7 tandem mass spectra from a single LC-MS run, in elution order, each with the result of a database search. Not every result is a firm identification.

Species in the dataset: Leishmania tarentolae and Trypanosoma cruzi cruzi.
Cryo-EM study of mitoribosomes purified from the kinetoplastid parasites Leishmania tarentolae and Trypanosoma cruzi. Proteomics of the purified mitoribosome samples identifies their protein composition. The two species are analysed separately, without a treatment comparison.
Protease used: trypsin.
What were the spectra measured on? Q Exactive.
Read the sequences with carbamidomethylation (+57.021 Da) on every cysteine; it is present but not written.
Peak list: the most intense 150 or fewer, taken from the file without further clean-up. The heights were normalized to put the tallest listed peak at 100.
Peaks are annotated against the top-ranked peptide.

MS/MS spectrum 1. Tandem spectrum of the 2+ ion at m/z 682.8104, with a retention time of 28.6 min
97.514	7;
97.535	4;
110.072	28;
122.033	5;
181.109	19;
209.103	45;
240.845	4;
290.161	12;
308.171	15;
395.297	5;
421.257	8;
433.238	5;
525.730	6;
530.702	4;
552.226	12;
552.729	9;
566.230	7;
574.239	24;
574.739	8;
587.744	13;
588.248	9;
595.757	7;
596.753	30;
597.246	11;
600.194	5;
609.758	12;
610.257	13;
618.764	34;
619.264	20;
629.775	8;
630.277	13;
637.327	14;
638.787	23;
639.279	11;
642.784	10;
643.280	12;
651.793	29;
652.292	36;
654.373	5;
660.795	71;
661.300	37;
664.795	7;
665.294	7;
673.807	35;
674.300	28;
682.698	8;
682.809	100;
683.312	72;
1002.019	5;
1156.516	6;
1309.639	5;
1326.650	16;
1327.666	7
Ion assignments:
| m/z | ion |
|---|---|
| 433.238 | y4 |
| 1156.516 | y10 |
| 209.103 | b2 +HA |
| 308.171 | b3 +V |
| 421.257 | b4 +I |
| 637.327 | b6 +TD |
| 574.239 | b10²⁺ |
| 609.758 | b11²⁺ +A |
| 290.161 | b3-H2O |
| 181.109 | a2 |
| 673.807 | precursor-H2O²⁺ |
| 674.300 | precursor-NH3²⁺ |
| 682.809 | precursor²⁺ |
| 110.072 | imm H |
| 574.739 | b10²⁺ iso1 |
| 610.257 | b11²⁺ iso1 |
| 683.312 | precursor²⁺ iso1 |
Ranking:
#1 HAVITDQETNAK and a calcium ion in place of two protons (+37.947 Da), position not fixed by the fragments	0.90

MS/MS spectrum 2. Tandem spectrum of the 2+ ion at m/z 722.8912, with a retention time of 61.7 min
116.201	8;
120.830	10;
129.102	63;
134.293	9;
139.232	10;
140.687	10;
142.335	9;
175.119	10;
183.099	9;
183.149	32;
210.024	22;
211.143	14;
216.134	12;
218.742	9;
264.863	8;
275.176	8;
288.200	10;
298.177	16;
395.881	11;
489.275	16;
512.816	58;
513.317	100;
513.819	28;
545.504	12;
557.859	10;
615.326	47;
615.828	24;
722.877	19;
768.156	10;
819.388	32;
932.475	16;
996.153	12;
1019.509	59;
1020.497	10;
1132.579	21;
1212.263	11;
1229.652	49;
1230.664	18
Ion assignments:
| m/z | ion |
|---|---|
| 175.119 | y1 +R |
| 288.200 | y2 +L |
| 489.275 | y4 +SN |
| 819.388 | y7 +NTN[+0.9840] |
| 932.475 | y8 +L |
| 1019.509 | y9 +S |
| 1132.579 | y10 +L |
| 1229.652 | y11 +P |
| 615.326 | y11²⁺ |
| 216.134 | b2 +SK |
| 298.177 | int. PLS |
| 615.828 | y11²⁺ iso1 |
| 1230.664 | y11 iso1 |
Ranking:
#1 SKPLSLNTN[+0.9840]SNLR	0.75
#2 SKPLSLN[+0.9840]TNSNLR	0.20
Positional isomers that this scan does not fully resolve.

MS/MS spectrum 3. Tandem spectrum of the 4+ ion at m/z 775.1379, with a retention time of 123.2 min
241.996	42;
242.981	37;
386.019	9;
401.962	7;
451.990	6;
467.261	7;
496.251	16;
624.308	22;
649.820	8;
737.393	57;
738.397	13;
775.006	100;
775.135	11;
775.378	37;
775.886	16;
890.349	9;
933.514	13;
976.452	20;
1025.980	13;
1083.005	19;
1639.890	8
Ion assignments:
| m/z | ion |
|---|---|
| 496.251 | y4 |
| 624.308 | y5 +Q |
| 737.393 | y6 +L |
| 933.514 | y8 +PV |
| 467.261 | y8²⁺ |
| 890.349 | b8 |
| 976.452 | b18²⁺ |
| 1025.980 | b19²⁺ +V |
| 1083.005 | b20²⁺ +N |
| 775.135 | precursor⁴⁺ |
| 738.397 | y6 iso1 |
Ranking:
#1 N[+0.9840]GKPM[+15.9949]DTELLSNPSHLEAVNPVLQGYTR	0.80

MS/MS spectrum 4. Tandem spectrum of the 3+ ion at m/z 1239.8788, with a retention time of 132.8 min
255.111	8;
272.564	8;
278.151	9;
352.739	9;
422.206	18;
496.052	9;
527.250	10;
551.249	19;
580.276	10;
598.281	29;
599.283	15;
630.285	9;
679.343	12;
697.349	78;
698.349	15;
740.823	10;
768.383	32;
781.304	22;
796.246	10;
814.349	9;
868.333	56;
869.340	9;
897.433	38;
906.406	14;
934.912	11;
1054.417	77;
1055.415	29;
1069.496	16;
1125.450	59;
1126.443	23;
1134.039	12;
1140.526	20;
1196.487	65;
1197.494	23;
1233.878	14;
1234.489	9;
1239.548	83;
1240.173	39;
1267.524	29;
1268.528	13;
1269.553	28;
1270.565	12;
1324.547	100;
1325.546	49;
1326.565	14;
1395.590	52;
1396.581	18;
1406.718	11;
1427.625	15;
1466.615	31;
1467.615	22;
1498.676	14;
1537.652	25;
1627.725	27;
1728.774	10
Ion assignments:
| m/z | ion |
|---|---|
| 278.151 | y2 +MK |
| 422.206 | y4 +GS |
| 551.249 | y5 +E |
| 781.304 | y7 +DD |
| 868.333 | y8 +S |
| 527.250 | b6 |
| 598.281 | b7 +A |
| 697.349 | b8 +V |
| 768.383 | b9 +A |
| 897.433 | b10 +E |
| 1069.496 | b12 +GD |
| 1140.526 | b13 +A |
| 1269.553 | b14 +E |
| 1427.625 | b16 +GT |
| 1498.676 | b17 +A |
| 1627.725 | b18 +E |
| 1728.774 | b19 +T |
| 580.276 | b7-H2O |
| 679.343 | b8-H2O |
| 599.283 | b7 iso1 |
| 698.349 | b8 iso1 |
| 869.340 | y8 iso1 |
| 1270.565 | b14 iso1 |
Ranking:
#1 SPPSSAAVAEGDAEGTAETTGFEAAAGAAAW[+15.9949]SDDEGSMK via the M+2 peak	0.85
Calculated mass: 3714.5751 Da; Matched intensity: 36%

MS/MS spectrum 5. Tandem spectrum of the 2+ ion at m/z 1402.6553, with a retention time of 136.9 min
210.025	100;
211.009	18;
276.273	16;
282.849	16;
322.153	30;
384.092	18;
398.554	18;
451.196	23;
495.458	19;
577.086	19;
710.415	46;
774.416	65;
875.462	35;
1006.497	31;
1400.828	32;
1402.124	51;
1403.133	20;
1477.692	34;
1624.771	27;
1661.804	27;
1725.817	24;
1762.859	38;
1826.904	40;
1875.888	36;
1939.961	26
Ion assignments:
| m/z | ion |
|---|---|
| 322.153 | y2 +M[+15.9949]R |
| 451.196 | y3 +E |
| 774.416 | y6 +PLI |
| 875.462 | y7 +T |
| 1006.497 | y8 +M |
| 1477.692 | y12 |
| 1624.771 | y13 +F |
| 1725.817 | y14 +T |
| 1939.961 | y16 +LT |
| 710.415 | y6-CH4SO |
| 1762.859 | y15-CH4SO |
Ranking:
#1 ASQNTCAMLTTFNEIDMTPLIEM[+15.9949]R via the M+1 peak	0.85
Calculated mass: 2802.2697 Da; Matched intensity: 47%

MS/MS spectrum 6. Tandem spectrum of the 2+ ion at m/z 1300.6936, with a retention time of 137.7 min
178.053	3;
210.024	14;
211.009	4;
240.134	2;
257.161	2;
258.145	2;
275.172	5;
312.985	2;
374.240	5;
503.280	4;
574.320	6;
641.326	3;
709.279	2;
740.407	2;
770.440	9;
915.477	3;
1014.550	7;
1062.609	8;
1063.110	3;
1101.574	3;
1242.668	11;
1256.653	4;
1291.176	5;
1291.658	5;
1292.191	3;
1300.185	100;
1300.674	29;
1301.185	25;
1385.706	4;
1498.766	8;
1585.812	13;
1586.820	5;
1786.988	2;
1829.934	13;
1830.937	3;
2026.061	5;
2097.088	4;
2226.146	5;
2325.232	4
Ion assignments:
| m/z | ion |
|---|---|
| 275.172 | y2 +QK |
| 374.240 | y3 +V |
| 503.280 | y4 +E |
| 574.320 | y5 +A |
| 770.440 | y7 +PV |
| 1014.550 | y9 +PF |
| 1101.574 | y10 +S |
| 1062.609 | y19²⁺ |
| 1242.668 | y23²⁺ |
| 1256.653 | b12 |
| 1385.706 | b13 +E |
| 1498.766 | b14 +L |
| 1585.812 | b15 +S |
| 1829.934 | b17 +PF |
| 915.477 | b17²⁺ |
| 2026.061 | b19 +PV |
| 2097.088 | b20 +A |
| 2226.146 | b21 +E |
| 2325.232 | b22 +V |
| 257.161 | y2-H2O |
| 258.145 | y2-NH3 |
| 1291.176 | precursor-H2O²⁺ |
| 1291.658 | precursor-NH3²⁺ |
| 1300.185 | precursor²⁺ |
| 641.326 | int. PFPVAE |
| 1063.110 | y19²⁺ iso1 |
| 1586.820 | b15 iso1 |
| 1830.937 | b17 iso1 |
Ranking:
#1 N[+0.9840]GSTDVALVRIEELSPFPVAEVQK via the M+1 peak	0.90
Calculated mass: 2598.3541 Da; Matched intensity: 74%

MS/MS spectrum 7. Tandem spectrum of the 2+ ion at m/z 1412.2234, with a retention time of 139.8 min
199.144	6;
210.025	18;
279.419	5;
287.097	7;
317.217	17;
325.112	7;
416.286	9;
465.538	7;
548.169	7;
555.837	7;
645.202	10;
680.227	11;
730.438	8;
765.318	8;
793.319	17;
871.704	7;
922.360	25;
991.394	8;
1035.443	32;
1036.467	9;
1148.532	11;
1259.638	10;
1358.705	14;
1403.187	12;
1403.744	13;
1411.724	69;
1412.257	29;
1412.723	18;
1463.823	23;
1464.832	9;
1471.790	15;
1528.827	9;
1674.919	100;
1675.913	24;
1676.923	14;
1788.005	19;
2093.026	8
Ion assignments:
| m/z | ion |
|---|---|
| 317.217 | y3 +LGK |
| 416.286 | y4 +V |
| 730.438 | y7 +NSL |
| 1463.823 | y14 |
| 1674.919 | y16 +PN |
| 1788.005 | y17 +L |
| 287.097 | b3 +N[+0.9840]GN |
| 680.227 | b6 +FMD |
| 793.319 | b7 +L |
| 922.360 | b8 +E |
| 1035.443 | b9 +L |
| 1148.532 | b10 +L |
| 2093.026 | b19 |
| 765.318 | a7 |
| 1411.724 | precursor²⁺ |
| 1464.832 | y14 iso1 |
| 1675.913 | y16 iso1 |
| 1676.923 | y16 iso2 |
Ranking:
#1 N[+0.9840]GNFMDLELLPNPSHLEAVNSLVLGK via the M+1 peak	0.80
#2 NGN[+0.9840]FMDLELLPNPSHLEAVNSLVLGK via the M+1 peak	0.10